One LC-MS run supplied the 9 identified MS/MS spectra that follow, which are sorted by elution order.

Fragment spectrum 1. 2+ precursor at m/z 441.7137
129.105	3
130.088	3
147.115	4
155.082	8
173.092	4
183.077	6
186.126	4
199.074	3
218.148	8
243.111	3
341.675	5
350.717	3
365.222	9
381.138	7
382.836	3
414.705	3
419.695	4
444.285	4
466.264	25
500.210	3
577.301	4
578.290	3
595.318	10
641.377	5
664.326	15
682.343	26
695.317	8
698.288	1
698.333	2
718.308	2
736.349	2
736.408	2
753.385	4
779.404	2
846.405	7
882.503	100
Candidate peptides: {"EASETFAK": "99%"}
Modifications: none | Elemental formula: C38H59N9O15 | Neutral mass: 881.413 Da
Explained peaks: 129.105 [y1-H2O], 130.088 [y1-NH3], 147.115 [y1], 173.092 [a2], 183.077 [b2-H2O], 218.148 [y2], 341.675 [y6(2+)], 365.222 [y3], 466.264 [y4], 500.210 [b5-H2O], 577.301 [y5-H2O], 578.290 [y5-NH3], 595.318 [y5], 664.326 [y6-H2O], 682.343 [y6], 718.308 [b7-H2O], 736.349 [y7-NH3], 753.385 [y7]

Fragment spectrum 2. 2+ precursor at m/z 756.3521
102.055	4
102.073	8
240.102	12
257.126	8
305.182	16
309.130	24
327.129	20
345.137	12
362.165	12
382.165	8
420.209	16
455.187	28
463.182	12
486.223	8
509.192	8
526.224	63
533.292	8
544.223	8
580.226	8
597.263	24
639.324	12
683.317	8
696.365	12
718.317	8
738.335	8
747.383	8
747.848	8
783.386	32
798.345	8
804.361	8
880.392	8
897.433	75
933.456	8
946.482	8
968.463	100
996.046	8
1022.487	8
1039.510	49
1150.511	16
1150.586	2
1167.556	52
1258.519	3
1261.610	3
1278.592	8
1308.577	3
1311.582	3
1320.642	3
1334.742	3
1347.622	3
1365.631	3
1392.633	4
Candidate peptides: {"ESQQAANSYLDSAK": "99%"}
Modifications: none | Elemental formula: C62H98N18O26 | Neutral mass: 1510.690 Da
Explained peaks: 102.055 [a1], 257.126 [internal QQ], 305.182 [y3], 327.129 [b3-H2O], 345.137 [b3], 420.209 [y4], 455.187 [b4-H2O], 526.224 [b5-H2O], 533.292 [y5], 597.263 [b6-H2O], 683.317 [y13-NH3(2+)], 696.365 [y6], 747.848 [parent-NH3(2+)], 783.386 [y7], 798.345 [b8-H2O], 880.392 [y8-NH3], 897.433 [y8], 968.463 [y9], 1022.487 [y10-NH3], 1039.510 [y10], 1167.556 [y11], 1278.592 [y12-NH3], 1365.631 [y13-NH3]

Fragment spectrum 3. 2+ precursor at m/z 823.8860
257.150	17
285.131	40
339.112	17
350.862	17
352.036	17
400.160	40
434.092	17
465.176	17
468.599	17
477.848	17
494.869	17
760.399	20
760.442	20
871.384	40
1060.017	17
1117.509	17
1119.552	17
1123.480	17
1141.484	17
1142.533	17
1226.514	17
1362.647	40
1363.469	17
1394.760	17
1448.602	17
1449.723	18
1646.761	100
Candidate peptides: {"FHDQTELGDNETIK": "90%"}
Modifications: none | Elemental formula: C70H107N19O27 | Neutral mass: 1645.757 Da
Explained peaks: 285.131 [b2], 400.160 [b3], 871.384 [b7], 1119.552 [y10], 1362.647 [y12], 1646.761 [parent]

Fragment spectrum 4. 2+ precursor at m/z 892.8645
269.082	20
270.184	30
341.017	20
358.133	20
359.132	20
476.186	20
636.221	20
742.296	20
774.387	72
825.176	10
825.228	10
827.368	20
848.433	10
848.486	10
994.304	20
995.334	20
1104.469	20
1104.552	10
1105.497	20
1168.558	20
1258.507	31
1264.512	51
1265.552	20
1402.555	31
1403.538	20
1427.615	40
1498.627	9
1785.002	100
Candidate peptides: {"DGNAYC[Carbamidomethyl]DNTPLEEMR": "90%"}
Modifications: carbamidomethylation on C6 | Elemental formula: C71H109N21O29S2 | Neutral mass: 1783.714 Da
Explained peaks: 358.133 [b4], 774.387 [y6], 994.304 [b9-NH3], 1264.512 [y10], 1427.615 [y11], 1498.627 [y12]

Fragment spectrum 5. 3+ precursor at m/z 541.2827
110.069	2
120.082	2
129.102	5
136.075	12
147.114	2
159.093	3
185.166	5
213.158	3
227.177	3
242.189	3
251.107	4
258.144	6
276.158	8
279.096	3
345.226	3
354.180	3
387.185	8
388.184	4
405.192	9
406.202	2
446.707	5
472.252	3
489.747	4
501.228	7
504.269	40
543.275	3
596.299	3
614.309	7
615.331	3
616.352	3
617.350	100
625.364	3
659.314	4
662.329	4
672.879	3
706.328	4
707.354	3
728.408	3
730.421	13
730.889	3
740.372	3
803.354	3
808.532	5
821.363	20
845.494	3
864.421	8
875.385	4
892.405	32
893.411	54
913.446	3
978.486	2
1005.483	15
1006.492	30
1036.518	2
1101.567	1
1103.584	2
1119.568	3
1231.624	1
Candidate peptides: {"YDLKADDAILVEEK": "99%"}
Modifications: none | Elemental formula: C72H116N16O26 | Neutral mass: 1620.826 Da
Explained peaks: 129.102 [y1-H2O], 136.075 [immonium Y], 147.114 [y1], 185.166 [internal LV-CO], 213.158 [internal LV], 251.107 [a2], 258.144 [y2-H2O], 276.158 [y2], 279.096 [b2], 387.185 [y3-H2O], 405.192 [y3], 446.707 [b8(2+)], 504.269 [y4], 543.275 [y10-NH3(2+)], 617.350 [y5], 706.328 [b6], 730.421 [y6], 803.354 [b7-H2O], 821.363 [b7], 875.385 [b8-NH3], 892.405 [b8], 1005.483 [b9], 1101.567 [b10-NH3]

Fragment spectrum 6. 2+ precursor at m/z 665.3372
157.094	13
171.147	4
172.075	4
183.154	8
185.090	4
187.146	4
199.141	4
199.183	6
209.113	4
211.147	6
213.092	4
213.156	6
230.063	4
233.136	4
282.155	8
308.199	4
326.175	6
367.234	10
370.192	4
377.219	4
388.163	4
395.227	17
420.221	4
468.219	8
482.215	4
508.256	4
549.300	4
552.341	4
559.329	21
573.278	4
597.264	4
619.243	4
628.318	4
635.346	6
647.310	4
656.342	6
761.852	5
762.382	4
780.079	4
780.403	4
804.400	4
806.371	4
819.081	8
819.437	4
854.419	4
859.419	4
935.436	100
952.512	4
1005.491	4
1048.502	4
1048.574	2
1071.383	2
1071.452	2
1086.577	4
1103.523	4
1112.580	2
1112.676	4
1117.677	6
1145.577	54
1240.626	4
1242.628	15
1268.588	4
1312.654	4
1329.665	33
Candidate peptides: {"SPPIPIQDFC[Carbamidomethyl]R": "90%"}
Modifications: carbamidomethylation on C10 | Elemental formula: C59H92N16O17S | Neutral mass: 1328.660 Da
Explained peaks: 157.094 [a2], 185.090 [b2], 367.234 [a4], 377.219 [b4-H2O], 395.227 [b4], 468.219 [y7(2+)], 482.215 [y3], 935.436 [y7], 1145.577 [y9], 1242.628 [y10]

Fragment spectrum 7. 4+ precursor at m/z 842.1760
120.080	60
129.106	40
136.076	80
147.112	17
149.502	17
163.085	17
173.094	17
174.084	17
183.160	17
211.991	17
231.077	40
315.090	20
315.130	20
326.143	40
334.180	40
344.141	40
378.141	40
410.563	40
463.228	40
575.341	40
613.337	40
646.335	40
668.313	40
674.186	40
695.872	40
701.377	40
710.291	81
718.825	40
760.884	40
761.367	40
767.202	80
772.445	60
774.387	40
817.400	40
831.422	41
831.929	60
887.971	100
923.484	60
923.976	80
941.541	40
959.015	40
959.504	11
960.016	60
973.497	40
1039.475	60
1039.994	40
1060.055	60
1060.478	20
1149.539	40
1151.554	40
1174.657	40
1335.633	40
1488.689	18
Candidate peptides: {"YGLESKIDQDVSNAAINSATNQDKIDLLSSR": "90%"}
Modifications: none | Elemental formula: C141H233N41O54 | Neutral mass: 3364.675 Da
Explained peaks: 136.076 [immonium Y], 334.180 [b3], 575.341 [y5], 668.313 [b12(2+)], 831.422 [y15(2+)], 831.929 [y15(2+) isotope], 887.971 [y16(2+)], 923.484 [y17(2+)], 959.015 [y18(2+)], 1149.539 [b10], 1151.554 [b22-H2O(2+)], 1174.657 [y10], 1335.633 [b12]

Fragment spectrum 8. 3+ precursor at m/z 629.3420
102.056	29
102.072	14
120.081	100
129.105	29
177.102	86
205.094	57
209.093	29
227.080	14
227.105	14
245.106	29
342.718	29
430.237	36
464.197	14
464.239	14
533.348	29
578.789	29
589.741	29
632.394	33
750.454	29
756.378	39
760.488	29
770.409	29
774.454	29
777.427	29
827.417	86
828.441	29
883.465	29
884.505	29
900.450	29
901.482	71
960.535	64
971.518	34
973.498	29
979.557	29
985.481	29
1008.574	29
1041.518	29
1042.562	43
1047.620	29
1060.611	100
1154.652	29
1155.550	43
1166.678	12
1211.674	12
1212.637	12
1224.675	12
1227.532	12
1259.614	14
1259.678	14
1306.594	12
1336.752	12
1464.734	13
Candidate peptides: {"IPESSLEAVNDVVVTSVK": "90%"}
Modifications: none | Elemental formula: C82H140N20O30 | Neutral mass: 1885.004 Da
Explained peaks: 102.056 [immonium E], 632.394 [y6], 756.378 [b7], 827.417 [b8], 960.535 [y9], 1042.562 [y10-NH3], 1155.550 [b11], 1259.678 [y12]

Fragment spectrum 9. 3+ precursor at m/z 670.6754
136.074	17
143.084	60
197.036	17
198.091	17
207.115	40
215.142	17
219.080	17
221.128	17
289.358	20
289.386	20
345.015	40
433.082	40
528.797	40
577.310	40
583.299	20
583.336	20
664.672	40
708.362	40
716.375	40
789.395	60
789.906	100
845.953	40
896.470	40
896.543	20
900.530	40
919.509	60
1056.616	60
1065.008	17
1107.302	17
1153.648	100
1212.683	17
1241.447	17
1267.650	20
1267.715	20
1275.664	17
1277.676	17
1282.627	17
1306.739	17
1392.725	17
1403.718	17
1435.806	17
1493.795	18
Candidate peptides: {"SMTIFYNPHFIEEIIR": "90%"}
Modifications: none | Elemental formula: C94H140N22O25S | Neutral mass: 2009.004 Da
Explained peaks: 136.074 [immonium Y], 219.080 [b2], 528.797 [y8(2+)], 664.672 [parent-H2O(3+)], 789.395 [y12(2+)], 845.953 [y13(2+)], 896.470 [y14(2+)], 919.509 [y7], 1153.648 [y9]

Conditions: Cells lysed, protein cleaned on 1D SDS-PAGE gel, trypsin digestion; nanoLC C18, 45 min gradient, TripleTOF 6600plus in SWATH mode, spectral library from gel slices. The sample: organism: Schwanniomyces etchellsii; strain: CECT 11406; material: yeast cells. Enzymatic digestion was performed using trypsin. Mass spectrometer: TripleTOF 6600+.